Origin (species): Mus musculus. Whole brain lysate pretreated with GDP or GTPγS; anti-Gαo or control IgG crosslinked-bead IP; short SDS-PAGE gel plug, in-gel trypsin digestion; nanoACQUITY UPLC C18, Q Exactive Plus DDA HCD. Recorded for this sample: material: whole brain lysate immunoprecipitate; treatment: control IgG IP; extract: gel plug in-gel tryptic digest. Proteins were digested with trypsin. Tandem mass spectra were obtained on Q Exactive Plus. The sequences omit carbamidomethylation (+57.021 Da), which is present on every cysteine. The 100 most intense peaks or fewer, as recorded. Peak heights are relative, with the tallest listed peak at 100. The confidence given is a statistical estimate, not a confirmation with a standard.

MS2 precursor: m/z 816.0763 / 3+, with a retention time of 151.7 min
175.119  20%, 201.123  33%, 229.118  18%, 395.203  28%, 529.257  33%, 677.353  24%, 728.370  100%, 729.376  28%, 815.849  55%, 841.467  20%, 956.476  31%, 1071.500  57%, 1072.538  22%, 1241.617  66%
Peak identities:
- 175.119: y1
- 201.123: a2
- 229.118: b2
- 395.203: y3
- 529.257: b5
- 728.370: y6
- 729.376: y6 isotope
- 841.467: y7
- 956.476: y8
- 1071.500: y9
- 1241.617: y11
Match: DLTQAPPPSGLQGLDDIGYIGYR, probable
Molecular formula: C109H168N28O36 | Error: -4.3 ppm | Intensity explained: 81% | Cleavages seen: 9 of 22 | Order taken from the database: D1-L2, T3-A5, P6-Q12, G13-L14, G18-I20, G21-Y22